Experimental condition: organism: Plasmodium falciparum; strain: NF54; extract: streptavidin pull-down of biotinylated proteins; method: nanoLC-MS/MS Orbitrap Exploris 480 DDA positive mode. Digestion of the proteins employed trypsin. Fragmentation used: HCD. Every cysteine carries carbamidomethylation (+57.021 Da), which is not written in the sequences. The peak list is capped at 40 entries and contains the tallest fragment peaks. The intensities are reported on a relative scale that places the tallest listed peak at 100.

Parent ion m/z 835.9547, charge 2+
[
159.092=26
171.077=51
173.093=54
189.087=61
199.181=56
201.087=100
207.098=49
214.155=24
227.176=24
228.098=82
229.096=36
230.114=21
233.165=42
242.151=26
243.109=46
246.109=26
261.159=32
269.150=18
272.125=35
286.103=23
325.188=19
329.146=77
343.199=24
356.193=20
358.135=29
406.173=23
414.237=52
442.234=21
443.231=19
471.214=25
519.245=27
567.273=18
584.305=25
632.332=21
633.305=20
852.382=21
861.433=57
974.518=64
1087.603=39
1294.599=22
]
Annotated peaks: 519.245 is y4, 632.332 is y5 +L, 861.433 is y7 +TQ, 974.518 is y8 +I, 1087.603 is y9 +I, 227.176 is b2 +II, 584.305 is b5 +NNE, 567.273 is b5-NH3, 199.181 is a2, 325.188 is int ITQ-H2O, 343.199 is int ITQ, 358.135 is int NNE
Call: IINNEIITQLENEK
P(correct): 0.90
Not ruled out: none
Matched intensity: 28%
Stretches of unproven order: N3-E5, T8-Q9, E11-K14